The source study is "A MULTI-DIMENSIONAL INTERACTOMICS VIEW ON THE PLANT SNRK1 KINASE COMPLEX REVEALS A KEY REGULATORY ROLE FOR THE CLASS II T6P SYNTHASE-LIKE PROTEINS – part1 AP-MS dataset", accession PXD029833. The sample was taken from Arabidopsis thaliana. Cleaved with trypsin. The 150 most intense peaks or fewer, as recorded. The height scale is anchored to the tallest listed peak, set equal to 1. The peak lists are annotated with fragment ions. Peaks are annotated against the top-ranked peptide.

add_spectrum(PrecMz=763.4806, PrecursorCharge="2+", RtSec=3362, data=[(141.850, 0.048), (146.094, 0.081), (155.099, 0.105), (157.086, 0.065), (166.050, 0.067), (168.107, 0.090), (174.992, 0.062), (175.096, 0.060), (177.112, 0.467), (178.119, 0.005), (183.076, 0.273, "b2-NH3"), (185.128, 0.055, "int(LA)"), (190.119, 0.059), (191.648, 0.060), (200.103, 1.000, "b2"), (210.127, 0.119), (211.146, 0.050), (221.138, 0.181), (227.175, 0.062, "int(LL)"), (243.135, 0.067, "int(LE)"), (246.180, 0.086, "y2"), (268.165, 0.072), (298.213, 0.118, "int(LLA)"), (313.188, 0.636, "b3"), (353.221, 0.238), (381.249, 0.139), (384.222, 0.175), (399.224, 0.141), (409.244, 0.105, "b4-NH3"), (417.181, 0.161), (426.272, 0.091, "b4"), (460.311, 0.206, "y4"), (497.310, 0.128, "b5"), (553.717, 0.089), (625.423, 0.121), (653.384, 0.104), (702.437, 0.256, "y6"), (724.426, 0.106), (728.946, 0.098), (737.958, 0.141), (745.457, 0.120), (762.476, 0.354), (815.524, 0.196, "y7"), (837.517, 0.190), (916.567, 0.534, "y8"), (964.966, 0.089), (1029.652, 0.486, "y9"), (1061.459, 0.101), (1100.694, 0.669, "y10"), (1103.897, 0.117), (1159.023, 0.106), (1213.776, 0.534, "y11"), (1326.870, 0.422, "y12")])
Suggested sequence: AQLLALTLLETIVK
Probability: 99%
Precursor error: -1.6 ppm | Intensity explained: 59% | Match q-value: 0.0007